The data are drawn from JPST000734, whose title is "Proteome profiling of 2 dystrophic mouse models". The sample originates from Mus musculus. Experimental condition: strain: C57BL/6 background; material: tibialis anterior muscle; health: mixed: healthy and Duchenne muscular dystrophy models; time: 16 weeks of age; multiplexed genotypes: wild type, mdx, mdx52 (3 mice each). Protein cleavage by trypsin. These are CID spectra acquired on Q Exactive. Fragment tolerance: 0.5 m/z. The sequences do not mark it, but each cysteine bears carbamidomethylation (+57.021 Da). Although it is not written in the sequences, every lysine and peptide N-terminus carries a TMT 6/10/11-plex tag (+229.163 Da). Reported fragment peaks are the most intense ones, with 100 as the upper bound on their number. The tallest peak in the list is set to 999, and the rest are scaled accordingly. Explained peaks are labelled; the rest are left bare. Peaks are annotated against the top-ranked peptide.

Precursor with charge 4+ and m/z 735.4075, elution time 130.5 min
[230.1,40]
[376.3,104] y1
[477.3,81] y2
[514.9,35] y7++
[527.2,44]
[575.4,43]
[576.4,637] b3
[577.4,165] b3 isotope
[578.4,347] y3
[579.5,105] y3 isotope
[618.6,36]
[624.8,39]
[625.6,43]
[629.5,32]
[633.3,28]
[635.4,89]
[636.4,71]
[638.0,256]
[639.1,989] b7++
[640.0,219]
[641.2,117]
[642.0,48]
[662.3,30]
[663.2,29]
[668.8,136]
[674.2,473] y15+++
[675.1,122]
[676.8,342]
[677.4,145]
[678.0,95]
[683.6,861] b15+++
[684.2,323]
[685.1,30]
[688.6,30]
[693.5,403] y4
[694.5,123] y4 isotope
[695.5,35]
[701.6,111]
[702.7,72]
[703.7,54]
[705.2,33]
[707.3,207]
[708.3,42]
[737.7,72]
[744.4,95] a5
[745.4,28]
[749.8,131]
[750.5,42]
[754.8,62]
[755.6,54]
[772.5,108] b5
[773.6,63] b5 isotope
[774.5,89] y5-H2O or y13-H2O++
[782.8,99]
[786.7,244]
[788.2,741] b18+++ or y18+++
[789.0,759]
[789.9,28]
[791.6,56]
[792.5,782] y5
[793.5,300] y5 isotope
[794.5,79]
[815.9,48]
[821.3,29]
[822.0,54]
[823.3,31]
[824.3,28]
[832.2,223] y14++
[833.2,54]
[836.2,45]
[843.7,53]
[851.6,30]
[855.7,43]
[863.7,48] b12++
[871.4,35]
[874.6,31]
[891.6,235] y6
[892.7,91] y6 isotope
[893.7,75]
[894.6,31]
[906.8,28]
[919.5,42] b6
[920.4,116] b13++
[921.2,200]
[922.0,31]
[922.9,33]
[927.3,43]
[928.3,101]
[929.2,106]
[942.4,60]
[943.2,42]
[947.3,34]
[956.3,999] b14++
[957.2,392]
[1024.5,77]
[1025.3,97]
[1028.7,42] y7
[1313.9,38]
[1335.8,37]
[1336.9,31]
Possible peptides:
* ACDPVFKPGPPTNAHVVDTTK, 99%
Calculated monoisotopic mass: 2937.5991 Da; Precursor mass error: +0.6 ppm; Matched intensity: 56%; Bonds covered: 13 of 20; From protein: Titin (Ttn, A2ASS6); Taxon: Mus musculus; Precursor neutral mass: 2937.601 Da; Order not fixed by the main ion series: A1-D3, P4-V5, P8-T12